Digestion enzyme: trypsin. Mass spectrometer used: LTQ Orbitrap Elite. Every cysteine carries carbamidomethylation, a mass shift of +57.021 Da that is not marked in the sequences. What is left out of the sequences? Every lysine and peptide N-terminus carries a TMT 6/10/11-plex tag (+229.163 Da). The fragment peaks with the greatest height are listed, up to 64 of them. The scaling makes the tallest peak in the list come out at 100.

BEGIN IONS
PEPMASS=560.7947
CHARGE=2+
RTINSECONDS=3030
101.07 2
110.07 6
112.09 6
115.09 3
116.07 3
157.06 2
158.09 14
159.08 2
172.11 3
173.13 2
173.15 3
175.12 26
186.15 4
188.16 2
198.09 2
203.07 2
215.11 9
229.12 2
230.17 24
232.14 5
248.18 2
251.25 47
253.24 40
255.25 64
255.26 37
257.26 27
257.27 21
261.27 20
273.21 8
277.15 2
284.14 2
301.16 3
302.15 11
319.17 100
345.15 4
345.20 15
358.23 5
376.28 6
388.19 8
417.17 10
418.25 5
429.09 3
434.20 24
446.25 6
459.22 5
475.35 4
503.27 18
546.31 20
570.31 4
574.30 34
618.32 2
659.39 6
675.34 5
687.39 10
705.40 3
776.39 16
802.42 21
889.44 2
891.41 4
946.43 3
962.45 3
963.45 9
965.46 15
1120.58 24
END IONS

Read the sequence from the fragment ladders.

The neutral mass of the precursor (m/z 560.7947, 2+) is 1119.575 Da.

The y ladder begins at 19.018 (water plus a proton) and is read from the C-terminus:
y1 175.12: +156.10 = R
y2 232.14: +57.02 = G
y3 319.17: +87.03 = S
y4 434.20: +115.03 = a gap consistent with D
y6 618.32: +184.12 = a mass that would fit A + L/I
y7 675.34: +57.02 = G
y8 776.39: +101.05 = T
Between the last y ion and the whole peptide (MH+): 344.19 = D with the terminal +229.16

b ladder (N-terminus first), start = proton (1.007):
b1 345.20: +344.19 = D with the terminal +229.16
b2 446.25: +101.05 = T
b3 503.27: +57.02 = G
b4 574.30: +71.03 = A
b5 687.39: +113.09 = L/I
b6 802.42: +115.03 = a gap consistent with D
b7 889.44: +87.02 = S
Delta mass, final b ion to full peptide (MH+ minus water): 213.13 = a mass that would fit G + R

The steps fix DTGAL<gap 115.03>SGR, where a mass stands for residues that they leave open. L = Leu or Ile.

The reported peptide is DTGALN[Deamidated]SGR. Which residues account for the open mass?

- N[Deamidated]: calculated 115.027, observed 115.03
The whole peptide comes to 1119.572 Da, against 1119.575 measured.

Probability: 99%
Fragment annotation: 175.12 is y1 | 232.14 is y2 | 319.17 is y3 | 434.20 is y4 | 618.32 is y6 | 675.34 is y7 | 776.39 is y8 | 345.20 is b1 | 446.25 is b2 | 503.27 is b3 | 574.30 is b4 | 687.39 is b5 | 802.42 is b6 | 889.44 is b7 | 158.09 is y1-NH3 | 215.11 is y2-NH3 | 301.16 is y3-H2O | 302.15 is y3-NH3 | 417.17 is y4-NH3 | 418.25 is a2 | 546.31 is a4 | 659.39 is a5 | 1120.58 is precursor | 159.08 is int. TG | 203.07 is int. N[Deamidated]S | 229.12 is int. LN[Deamidated] | 112.09 is immonium R-NH3 | 230.17 is whole tag